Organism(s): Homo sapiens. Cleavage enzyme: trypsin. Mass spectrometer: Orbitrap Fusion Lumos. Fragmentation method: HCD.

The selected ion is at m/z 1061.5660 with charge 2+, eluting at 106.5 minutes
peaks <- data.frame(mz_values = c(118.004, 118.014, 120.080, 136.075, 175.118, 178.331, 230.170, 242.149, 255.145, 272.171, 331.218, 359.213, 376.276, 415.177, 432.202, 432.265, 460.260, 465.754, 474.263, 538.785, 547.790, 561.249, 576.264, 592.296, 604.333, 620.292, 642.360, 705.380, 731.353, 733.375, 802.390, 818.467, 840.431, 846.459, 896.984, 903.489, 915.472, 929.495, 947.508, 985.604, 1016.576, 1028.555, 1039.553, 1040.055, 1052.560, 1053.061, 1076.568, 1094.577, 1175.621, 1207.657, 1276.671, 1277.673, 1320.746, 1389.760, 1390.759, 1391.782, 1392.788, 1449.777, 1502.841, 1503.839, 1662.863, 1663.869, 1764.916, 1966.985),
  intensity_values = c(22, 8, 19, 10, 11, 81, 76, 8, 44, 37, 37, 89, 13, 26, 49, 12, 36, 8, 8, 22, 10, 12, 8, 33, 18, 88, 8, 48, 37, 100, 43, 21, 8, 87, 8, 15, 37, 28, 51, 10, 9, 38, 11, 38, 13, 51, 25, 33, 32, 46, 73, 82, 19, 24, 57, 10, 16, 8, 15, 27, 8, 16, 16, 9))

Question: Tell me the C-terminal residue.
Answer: That is arginine (R).

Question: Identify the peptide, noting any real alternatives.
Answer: [TMT6plex]-ETC[Carbamidomethyl]LITFLLAGIEC[Carbamidomethyl]PR
ID confidence: near certain

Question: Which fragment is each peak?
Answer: 120.080 -> imm(F); 175.118 -> y1; 230.170 -> whole tag; 242.149 -> int LAG; 255.145 -> y2-17; 272.171 -> y2; 331.218 -> a1; 359.213 -> b1; 415.177 -> y3-17; 432.202 -> y3; 432.265 -> a2; 460.260 -> b2; 561.249 -> y4; 592.296 -> a3; 620.292 -> b3; 705.380 -> a4; 731.353 -> y6; 733.375 -> b4; 802.390 -> y7; 818.467 -> a5; 846.459 -> b5; 915.472 -> y8; 929.495 -> b6-18; 947.508 -> b6; 1028.555 -> y9; 1052.560 -> parent-18^2; 1053.061 -> parent-17^2; 1076.568 -> b7-18; 1094.577 -> b7; 1175.621 -> y10; 1207.657 -> b8; 1276.671 -> y11; 1277.673 -> y11 isotope; 1320.746 -> b9; 1389.760 -> y12; 1391.782 -> b10; 1392.788 -> b10 isotope; 1502.841 -> y13; 1503.839 -> y13 isotope; 1662.863 -> y14

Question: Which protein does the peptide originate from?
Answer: Staphylococcal nuclease domain-containing protein 1 (SND1, Q7KZF4), residues 547 to 562.

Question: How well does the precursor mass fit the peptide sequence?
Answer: The calculated m/z comes out at 1061.5655, for an error of +0.4 ppm.